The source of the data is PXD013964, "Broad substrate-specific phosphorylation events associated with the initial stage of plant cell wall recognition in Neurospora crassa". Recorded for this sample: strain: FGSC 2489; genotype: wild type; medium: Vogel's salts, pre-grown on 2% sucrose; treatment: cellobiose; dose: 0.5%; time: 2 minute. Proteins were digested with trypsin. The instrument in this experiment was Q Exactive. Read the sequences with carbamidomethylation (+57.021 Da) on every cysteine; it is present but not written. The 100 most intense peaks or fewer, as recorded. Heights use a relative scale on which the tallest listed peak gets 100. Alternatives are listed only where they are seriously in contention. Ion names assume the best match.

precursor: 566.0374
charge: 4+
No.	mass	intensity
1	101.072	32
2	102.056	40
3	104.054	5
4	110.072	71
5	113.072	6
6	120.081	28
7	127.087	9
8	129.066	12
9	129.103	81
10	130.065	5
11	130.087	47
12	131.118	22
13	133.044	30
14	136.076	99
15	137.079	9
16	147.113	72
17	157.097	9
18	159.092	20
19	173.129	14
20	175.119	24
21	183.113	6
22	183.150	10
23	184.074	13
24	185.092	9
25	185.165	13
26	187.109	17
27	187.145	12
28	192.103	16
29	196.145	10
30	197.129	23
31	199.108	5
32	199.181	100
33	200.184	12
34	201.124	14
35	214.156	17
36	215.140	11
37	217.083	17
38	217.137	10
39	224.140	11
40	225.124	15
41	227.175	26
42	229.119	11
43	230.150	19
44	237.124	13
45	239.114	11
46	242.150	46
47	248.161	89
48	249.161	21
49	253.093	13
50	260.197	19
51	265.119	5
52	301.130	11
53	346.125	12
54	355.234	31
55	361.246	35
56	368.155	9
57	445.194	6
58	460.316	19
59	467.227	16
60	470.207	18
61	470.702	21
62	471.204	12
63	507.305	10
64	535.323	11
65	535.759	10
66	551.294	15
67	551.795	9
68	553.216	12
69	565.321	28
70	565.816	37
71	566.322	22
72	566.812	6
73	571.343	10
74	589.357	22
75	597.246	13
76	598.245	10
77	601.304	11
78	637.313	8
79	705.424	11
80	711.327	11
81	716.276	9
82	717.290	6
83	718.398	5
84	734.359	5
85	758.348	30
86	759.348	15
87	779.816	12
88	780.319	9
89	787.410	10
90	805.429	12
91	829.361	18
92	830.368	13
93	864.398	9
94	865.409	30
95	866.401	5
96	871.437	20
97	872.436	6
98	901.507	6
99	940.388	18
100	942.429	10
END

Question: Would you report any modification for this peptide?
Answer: No modification to report.

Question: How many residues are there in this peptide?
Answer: Its length is 18 residues.

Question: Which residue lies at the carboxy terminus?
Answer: Lysine, i.e. K.

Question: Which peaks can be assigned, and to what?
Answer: 147.113 = y_1 +K | 248.161 = y_2 +T | 361.246 = y_3 +I | 460.316 = y_4 +V | 589.357 = y_5 +E | 718.398 = y_6 +E | 805.429 = y_7 +S | 734.359 = y_12++ | 227.175 = b_2 +IL | 355.234 = b_3 +Q | 129.103 = y_1-H2O | 130.087 = y_1-NH3 | 230.150 = y_2-H2O | 571.343 = y_5-H2O | 787.410 = y_7-H2O | 942.429 = b_15-NH3++ | 199.181 = a_2 | 346.125 = int. SEE | 445.194 = int. SEEV | 553.216 = int. YHHD | 101.072 = Imm-Q | 102.056 = Imm-E | 110.072 = Imm-H | 133.044 = Imm-C(cam) | 136.076 = Imm-Y | 137.079 = Imm-Y iso1 | 200.184 = a_2 iso1

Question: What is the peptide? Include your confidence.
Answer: ILQLYYHHDLCSEEVITK
How sure: confident

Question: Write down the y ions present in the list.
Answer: y1, y2, y3, y4, y5, y6, y7 and y12.

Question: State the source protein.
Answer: Eukaryotic translation initiation factor 5 (NCU00366, Q7RYU2), residues 363 to 380.

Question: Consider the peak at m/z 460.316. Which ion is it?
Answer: Assignment for m/z 460.316: y_4, i.e. the last 4 residues (VITK), charge 1+.